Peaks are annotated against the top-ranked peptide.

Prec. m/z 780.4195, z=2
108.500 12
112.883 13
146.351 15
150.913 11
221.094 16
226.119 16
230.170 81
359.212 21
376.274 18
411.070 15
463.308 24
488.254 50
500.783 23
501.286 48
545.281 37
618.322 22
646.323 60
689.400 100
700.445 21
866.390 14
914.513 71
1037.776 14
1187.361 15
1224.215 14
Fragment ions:
y1+ 376.274
y2+ 463.308
y4+ 689.400
y6+ 914.513
b1+ 359.212
b2+ 488.254
b3+ 545.281
b4+ 646.323
int PQ 226.119
whole tag 230.170
Peptide: (tmt)-EEGTPQPESK(tmt)
Conf.: firm
Lower-ranked matches: n/a
PTMs: a TMT 6/10/11-plex tag on the N-terminus and a TMT 6/10/11-plex tag on K10 | Molecular formula: C61[13C]8H112N14[15N]2O24 | Monoisotopic mass: 1558.8244 Da | Precursor mass error: +0.0 ppm | Matched intensity: 65% | Cleavages seen: 7 of 9 | From protein: AT-rich interactive domain-containing protein 1B (ARID1B, Q8NFD5) | Observed mass: 1558.824 Da | Order taken from the database: P5-Q6, P7-E8

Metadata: The sample comes from Homo sapiens. Recorded for this sample: strain: HepaRG. Protein cleavage by trypsin.